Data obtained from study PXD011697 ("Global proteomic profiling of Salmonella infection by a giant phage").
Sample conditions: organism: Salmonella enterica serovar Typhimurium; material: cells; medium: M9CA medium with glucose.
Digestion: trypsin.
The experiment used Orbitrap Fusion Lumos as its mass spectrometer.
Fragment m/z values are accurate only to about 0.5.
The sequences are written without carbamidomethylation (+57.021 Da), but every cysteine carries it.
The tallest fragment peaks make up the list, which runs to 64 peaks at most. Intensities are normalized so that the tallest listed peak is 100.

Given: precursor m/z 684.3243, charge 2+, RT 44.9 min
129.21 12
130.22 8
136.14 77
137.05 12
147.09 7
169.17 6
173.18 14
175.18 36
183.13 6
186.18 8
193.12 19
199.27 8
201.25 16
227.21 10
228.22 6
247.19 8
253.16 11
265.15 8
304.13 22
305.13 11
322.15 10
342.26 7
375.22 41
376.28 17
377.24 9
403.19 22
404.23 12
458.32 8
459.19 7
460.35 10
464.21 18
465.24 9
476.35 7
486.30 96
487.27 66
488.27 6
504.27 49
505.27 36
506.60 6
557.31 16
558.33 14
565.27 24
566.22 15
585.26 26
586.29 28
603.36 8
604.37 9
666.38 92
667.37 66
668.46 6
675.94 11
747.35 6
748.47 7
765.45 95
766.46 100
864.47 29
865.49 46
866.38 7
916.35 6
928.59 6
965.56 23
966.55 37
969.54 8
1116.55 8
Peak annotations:
ion	m/z
y1	175.18
y3	377.24
y4	464.21
y5	565.27
y6	666.38
y7	765.45
y8	864.47
y9	965.56
b2	183.13
b4	403.19
b5	504.27
b6	603.36
y7-H2O	747.35
y7-NH3	748.47
b5-H2O	486.30
b6-H2O	585.26
b6-NH3	586.29
a4	375.22
a5	476.35
Y immonium	136.14
Top candidate: [Gln->pyro-Glu]-QAGYTVVTTSSDR - 99%
Molecular formula: C57H90N16O23
Theoretical neutral mass: 1366.6365 Da
Precursor mass error: -1.8 ppm